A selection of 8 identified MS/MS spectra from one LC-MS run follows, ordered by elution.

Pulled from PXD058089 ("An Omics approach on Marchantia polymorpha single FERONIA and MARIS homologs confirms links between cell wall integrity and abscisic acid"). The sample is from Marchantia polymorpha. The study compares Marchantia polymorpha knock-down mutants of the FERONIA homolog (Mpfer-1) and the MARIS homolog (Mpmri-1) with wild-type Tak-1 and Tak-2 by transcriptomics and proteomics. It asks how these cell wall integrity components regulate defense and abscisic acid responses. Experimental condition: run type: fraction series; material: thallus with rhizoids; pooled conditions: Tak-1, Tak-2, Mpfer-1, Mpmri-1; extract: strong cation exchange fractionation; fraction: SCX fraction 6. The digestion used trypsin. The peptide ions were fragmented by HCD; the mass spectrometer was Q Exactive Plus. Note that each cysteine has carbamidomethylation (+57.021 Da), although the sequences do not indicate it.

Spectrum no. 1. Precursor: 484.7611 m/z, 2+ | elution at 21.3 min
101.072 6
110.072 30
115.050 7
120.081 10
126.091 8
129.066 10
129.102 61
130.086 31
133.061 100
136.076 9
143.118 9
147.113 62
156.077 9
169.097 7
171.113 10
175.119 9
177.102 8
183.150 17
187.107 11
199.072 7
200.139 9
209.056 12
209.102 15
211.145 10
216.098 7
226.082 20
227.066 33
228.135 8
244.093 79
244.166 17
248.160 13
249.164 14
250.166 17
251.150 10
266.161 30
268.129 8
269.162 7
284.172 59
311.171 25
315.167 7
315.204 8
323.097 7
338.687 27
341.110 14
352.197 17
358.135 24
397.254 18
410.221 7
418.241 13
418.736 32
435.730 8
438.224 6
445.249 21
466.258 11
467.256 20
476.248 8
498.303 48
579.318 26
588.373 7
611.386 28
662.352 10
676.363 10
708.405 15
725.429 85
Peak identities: y_1 = 147.11 | y_2 = 284.17 | y_3 = 397.25 | y_4 = 498.30 | y_5 = 611.39 | y_6 = 725.43 | b_2 = 244.09 | b_3 = 358.14 | y_1-H2O = 129.10 | y_1-NH3 = 130.09 | y_2-H2O = 266.16 | y_6-NH3 = 708.41 | y_7-H2O++ = 418.24 | y_7-NH3++ = 418.74 | b_2-H2O = 226.08 | b_2-NH3 = 227.07 | b_3-NH3 = 341.11 | a_2 = 216.10 | p-NH3++ = 476.25 | internal-NL-CO = 200.14 | internal-NL = 228.14 | internal-LH = 251.15 | internal-TLH = 352.20 | imm Q = 101.07 | imm H = 110.07
Match: DQNLTLHK, 99%
Modified residues: none
Molecular formula: C41H69N13O14
Bond coverage: 6 of 7
Precursor neutral mass: 967.508 Da

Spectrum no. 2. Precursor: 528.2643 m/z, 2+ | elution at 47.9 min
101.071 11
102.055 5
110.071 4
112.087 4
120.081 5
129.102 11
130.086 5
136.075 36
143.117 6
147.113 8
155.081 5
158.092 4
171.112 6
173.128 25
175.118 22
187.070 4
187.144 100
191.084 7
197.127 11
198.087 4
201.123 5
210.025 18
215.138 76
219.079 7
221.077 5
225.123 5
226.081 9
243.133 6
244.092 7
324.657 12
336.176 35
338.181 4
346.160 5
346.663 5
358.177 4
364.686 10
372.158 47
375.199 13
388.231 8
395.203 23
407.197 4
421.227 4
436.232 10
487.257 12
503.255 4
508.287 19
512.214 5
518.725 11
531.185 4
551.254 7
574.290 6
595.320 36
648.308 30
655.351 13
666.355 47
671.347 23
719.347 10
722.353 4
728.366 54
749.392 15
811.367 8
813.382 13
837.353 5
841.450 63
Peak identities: y_1 = 175.12 | y_2 = 338.18 | y_3 = 395.20 | y_4 = 508.29 | y_5 = 595.32 | y_6 = 666.36 | y_7++ = 407.20 | b_2 = 243.13 | y_1-NH3 = 158.09 | y_7-CH4SO = 749.39 | y_7-CH4SO++ = 375.20 | b_2-H2O = 225.12 | b_3-H2O = 372.16 | a_1 = 102.06 | a_2 = 215.14 | imm R-NH3 = 112.09 | imm Y = 136.08
Match: EIM[Oxidation]ASLGYR, 99%
Modified residues: oxidation on M3
Molecular formula: C45H74N12O15S
Bond coverage: 7 of 8
Precursor neutral mass: 1054.514 Da
Apparently also in the isolation window: TILGPADNVR/2 at m/z 528.30, with y_3 = 388.23 | y_4 = 503.26 | y_5 = 574.29 | y_6 = 671.35 | y_7 = 728.37 | y_8 = 841.45

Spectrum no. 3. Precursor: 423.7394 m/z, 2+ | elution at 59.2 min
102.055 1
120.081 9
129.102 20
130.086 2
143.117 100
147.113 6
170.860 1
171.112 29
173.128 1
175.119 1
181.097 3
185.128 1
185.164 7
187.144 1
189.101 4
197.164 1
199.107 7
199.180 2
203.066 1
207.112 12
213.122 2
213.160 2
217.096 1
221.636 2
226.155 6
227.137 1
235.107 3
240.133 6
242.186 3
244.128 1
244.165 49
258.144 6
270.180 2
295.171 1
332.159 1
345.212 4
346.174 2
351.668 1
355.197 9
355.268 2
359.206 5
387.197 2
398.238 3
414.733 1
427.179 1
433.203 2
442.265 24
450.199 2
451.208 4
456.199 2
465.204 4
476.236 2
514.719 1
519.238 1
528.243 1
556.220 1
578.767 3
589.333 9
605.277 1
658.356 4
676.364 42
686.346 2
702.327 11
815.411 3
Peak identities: y_1 = 147.11 | y_2 = 244.17 | y_3 = 345.21 | y_4 = 442.27 | y_4++ = 221.64 | y_5 = 589.33 | y_5++ = 295.17 | y_6 = 676.36 | b_2 = 171.11 | b_3 = 258.14 | y_1-H2O = 129.10 | y_1-NH3 = 130.09 | y_2-H2O = 226.16 | y_2-NH3 = 227.14 | y_4-NH3++ = 213.12 | y_6-H2O = 658.36 | b_3-H2O = 240.13 | b_4-H2O = 387.20 | a_2 = 143.12 | p-H2O++ = 414.73 | internal-PT-H2O = 181.10 | internal-PT = 199.11 | internal-SF-CO = 207.11 | internal-SF-H2O = 217.10 | internal-SF = 235.11 | internal-SFP = 332.16 | internal-FPT = 346.17 | imm F = 120.08
Match: GLSFPTPK, 99%
Modified residues: none
Molecular formula: C40H63N9O11
Bond coverage: 6 of 7
Precursor neutral mass: 845.464 Da

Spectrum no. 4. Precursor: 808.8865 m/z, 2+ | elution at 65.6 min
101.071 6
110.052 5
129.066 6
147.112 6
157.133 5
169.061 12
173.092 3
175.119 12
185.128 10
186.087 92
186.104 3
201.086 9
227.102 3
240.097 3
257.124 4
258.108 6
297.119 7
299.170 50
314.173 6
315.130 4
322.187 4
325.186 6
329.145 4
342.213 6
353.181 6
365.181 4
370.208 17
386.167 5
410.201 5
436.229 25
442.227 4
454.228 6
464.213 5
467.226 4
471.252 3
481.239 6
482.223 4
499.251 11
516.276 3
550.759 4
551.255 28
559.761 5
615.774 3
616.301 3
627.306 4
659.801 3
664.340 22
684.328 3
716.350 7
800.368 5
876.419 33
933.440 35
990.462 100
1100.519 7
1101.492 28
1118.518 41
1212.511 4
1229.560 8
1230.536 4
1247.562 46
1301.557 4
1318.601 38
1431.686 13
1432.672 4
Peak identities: y_1 = 175.12 | y_2 = 322.19 | y_3 = 436.23 | y_4 = 551.26 | y_5 = 664.34 | y_7 = 876.42 | y_8 = 933.44 | y_8++ = 467.23 | y_9 = 990.46 | y_10 = 1118.52 | y_10++ = 559.76 | y_11 = 1247.56 | y_12 = 1318.60 | y_12++ = 659.80 | y_13 = 1431.69 | y_13++ = 716.35 | b_2 = 186.09 | b_3 = 299.17 | b_4 = 370.21 | b_5 = 499.25 | b_6 = 627.31 | b_7 = 684.33 | y_10-H2O = 1100.52 | y_10-NH3 = 1101.49 | y_10-H2O++ = 550.76 | y_11-H2O = 1229.56 | y_11-NH3 = 1230.54 | y_11-NH3++ = 615.77 | b_2-NH3 = 169.06 | b_4-NH3 = 353.18 | b_5-H2O = 481.24 | b_5-NH3 = 482.22 | a_4 = 342.21 | a_5 = 471.25 | p-NH3++ = 800.37 | internal-LA-CO = 157.13 | internal-AE-CO = 173.09 | internal-LA = 185.13 | internal-AE = 201.09 | internal-EQ-H2O = 240.10 | internal-EQ = 258.11 | internal-EQG-H2O = 297.12 | internal-LAE = 314.17 | internal-EQG = 315.13 | internal-AEQ = 329.15 | internal-AEQG = 386.17 | internal-QLAE = 442.23 | imm Q = 101.07
Match: GQLAEQGGPDIDNFR, 99%
Modified residues: none
Molecular formula: C68H105N21O25
Bond coverage: 12 of 14
Precursor neutral mass: 1615.758 Da

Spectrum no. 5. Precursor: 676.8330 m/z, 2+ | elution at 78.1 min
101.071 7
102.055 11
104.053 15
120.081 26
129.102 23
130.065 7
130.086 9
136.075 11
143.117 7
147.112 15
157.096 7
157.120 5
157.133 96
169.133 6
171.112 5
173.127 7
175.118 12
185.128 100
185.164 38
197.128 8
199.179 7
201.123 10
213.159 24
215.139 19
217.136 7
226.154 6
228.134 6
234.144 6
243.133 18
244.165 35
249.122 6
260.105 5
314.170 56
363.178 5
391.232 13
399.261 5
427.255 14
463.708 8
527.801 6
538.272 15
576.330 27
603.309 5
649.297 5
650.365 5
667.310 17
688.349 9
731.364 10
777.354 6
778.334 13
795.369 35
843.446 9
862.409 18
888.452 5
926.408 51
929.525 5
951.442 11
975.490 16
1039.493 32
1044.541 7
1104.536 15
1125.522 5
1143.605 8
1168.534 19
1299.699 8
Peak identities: y_1 = 147.11 | y_2 = 244.17 | y_3 = 391.23 | y_4 = 538.27 | y_5 = 667.31 | y_6 = 795.37 | y_7 = 926.41 | y_7++ = 463.71 | y_8 = 1039.49 | y_9 = 1168.53 | b_2 = 185.13 | b_3 = 314.17 | b_4 = 427.26 | y_1-H2O = 129.10 | y_1-NH3 = 130.09 | y_2-H2O = 226.15 | y_5-CH4SO = 603.31 | y_5-H2O = 649.30 | y_6-H2O = 777.35 | y_6-NH3 = 778.33 | y_7-CH4SO = 862.41 | y_8-CH4SO = 975.49 | y_9-CH4SO = 1104.54 | a_2 = 157.13 | a_4 = 399.26 | internal-LE-CO = 215.14 | internal-LE = 243.13 | internal-MQ = 260.11 | imm Q = 101.07 | imm E = 102.06 | imm M = 104.05 | imm F = 120.08
Match: ALELMQEM[Oxidation]FPK, 99%
Modified residues: oxidation on M8
Molecular formula: C60H97N13O18S2
Bond coverage: 9 of 10
Precursor neutral mass: 1351.651 Da

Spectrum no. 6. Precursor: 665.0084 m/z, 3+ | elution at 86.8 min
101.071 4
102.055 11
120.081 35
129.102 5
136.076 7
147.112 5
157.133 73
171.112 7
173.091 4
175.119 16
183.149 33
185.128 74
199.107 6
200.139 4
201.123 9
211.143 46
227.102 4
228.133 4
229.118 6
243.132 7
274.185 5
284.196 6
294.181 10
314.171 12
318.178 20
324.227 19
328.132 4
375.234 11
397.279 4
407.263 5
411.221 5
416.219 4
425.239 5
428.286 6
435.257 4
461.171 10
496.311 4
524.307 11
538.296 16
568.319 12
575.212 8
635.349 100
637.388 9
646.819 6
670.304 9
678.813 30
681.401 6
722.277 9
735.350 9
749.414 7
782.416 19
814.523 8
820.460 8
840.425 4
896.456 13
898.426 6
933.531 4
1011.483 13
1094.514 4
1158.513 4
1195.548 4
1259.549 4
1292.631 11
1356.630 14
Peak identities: y_1 = 175.12 | y_2 = 274.19 | y_3 = 375.23 | y_4 = 538.30 | y_5 = 635.35 | y_5++ = 318.18 | y_6 = 782.42 | y_7 = 896.46 | y_8 = 1011.48 | y_9 = 1158.51 | y_11 = 1356.63 | y_11++ = 678.81 | y_12++ = 735.35 | y_14++ = 840.43 | b_2 = 185.13 | b_3 = 314.17 | b_4 = 411.22 | b_5 = 524.31 | b_6 = 637.39 | y_11-CH4SO++ = 646.82 | y_11-NH3++ = 670.30 | a_2 = 157.13 | a_5 = 496.31 | internal-PT-CO = 171.11 | internal-PI-CO = 183.15 | internal-PT = 199.11 | internal-TV = 201.12 | internal-PI = 211.14 | internal-EP = 227.10 | internal-LE = 243.13 | internal-PIL = 324.23 | internal-PTM[Oxidation]D = 461.17 | internal-PTM[Oxidation]DN = 575.21 | internal-PTM[Oxidation]DNF = 722.28 | imm E = 102.06 | imm F = 120.08 | imm Y = 136.08
Match: ALEPILPTM[Oxidation]DNFPYTVR, 99%
Modified residues: oxidation on M9
Molecular formula: C91H141N21O27S
Bond coverage: 14 of 16
Precursor neutral mass: 1992.003 Da

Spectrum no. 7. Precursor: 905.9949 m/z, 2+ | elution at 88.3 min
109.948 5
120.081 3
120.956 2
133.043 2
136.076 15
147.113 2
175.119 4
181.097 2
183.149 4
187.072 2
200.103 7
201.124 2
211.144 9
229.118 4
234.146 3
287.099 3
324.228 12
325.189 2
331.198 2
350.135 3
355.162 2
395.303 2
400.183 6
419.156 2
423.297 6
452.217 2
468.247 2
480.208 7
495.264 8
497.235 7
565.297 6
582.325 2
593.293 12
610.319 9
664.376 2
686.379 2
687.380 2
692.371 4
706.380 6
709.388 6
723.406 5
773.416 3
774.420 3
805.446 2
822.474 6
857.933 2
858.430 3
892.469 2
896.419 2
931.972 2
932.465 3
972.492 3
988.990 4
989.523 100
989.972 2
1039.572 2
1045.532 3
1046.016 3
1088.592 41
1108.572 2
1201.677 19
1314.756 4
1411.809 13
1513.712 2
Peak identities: y_1 = 175.12 | y_5 = 664.38 | y_7 = 892.47 | y_8 = 989.52 | y_8++ = 495.26 | y_9 = 1088.59 | y_10 = 1201.68 | y_11 = 1314.76 | y_12 = 1411.81 | b_2 = 229.12 | b_4 = 400.18 | b_5 = 497.24 | b_6 = 610.32 | b_7 = 723.41 | b_8 = 822.47 | y_8-NH3 = 972.49 | b_5-NH3 = 480.21 | b_6-NH3 = 593.29 | b_7-NH3 = 706.38 | b_8-NH3 = 805.45 | a_2 = 201.12 | a_6 = 582.33 | internal-PL-CO = 183.15 | internal-PL = 211.14 | internal-DGN = 287.10 | internal-PLI = 324.23 | internal-NPL = 325.19 | internal-PLIV = 423.30 | imm Y = 136.08
Match: IDGNPLIVPPMYVVQR, 99%
Modified residues: none
Molecular formula: C83H135N21O22S
Bond coverage: 9 of 15
Precursor neutral mass: 1809.975 Da

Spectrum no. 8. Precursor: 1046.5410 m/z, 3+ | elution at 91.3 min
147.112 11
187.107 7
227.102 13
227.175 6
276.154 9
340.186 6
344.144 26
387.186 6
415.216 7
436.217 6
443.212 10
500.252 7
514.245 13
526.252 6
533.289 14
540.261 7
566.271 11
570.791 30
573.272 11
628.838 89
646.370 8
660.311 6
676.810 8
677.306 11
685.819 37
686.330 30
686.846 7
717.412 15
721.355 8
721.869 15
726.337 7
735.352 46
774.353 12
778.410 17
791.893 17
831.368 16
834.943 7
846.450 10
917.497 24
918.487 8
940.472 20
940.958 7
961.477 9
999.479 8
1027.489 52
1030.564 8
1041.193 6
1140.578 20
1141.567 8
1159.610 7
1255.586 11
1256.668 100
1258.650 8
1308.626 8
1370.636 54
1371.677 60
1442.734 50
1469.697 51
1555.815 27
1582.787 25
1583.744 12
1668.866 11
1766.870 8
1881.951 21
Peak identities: y_1 = 147.11 | y_2 = 276.15 | y_4 = 533.29 | y_5 = 646.37 | y_6 = 717.41 | y_7 = 846.45 | y_8 = 917.50 | y_9 = 1030.56 | y_10 = 1159.61 | y_11 = 1256.67 | y_11++ = 628.84 | y_12 = 1371.68 | y_13 = 1442.73 | y_13++ = 721.87 | y_14 = 1555.82 | y_14++ = 778.41 | y_15++ = 834.94 | b_4 = 436.22 | b_5 = 573.27 | b_6 = 660.31 | b_7 = 774.35 | b_8 = 831.37 | b_10 = 1027.49 | b_10++ = 514.25 | b_11 = 1140.58 | b_11++ = 570.79 | b_12 = 1255.59 | b_13 = 1370.64 | b_13++ = 685.82 | b_14 = 1469.70 | b_14++ = 735.35 | b_15 = 1582.79 | b_15++ = 791.89 | b_18 = 1881.95 | y_3-H2O = 387.19 | y_7-NH3++ = 415.22 | b_13-H2O++ = 676.81 | b_13-NH3++ = 677.31 | b_14-H2O++ = 726.34 | internal-PE = 227.10 | internal-IL = 227.18 | internal-PEI = 340.19 | internal-LDD = 344.14 | internal-VLDD = 443.21 | internal-PVLDD = 540.26
Match: [Gln->pyro-Glu]-QQPVHSNGPVLDDVILADPEIAEAIKEEK, 99%
Modified residues: cyclisation to pyroglutamate on the N-terminus
Molecular formula: C138H221N35O48
Bond coverage: 23 of 28
Precursor neutral mass: 3136.601 Da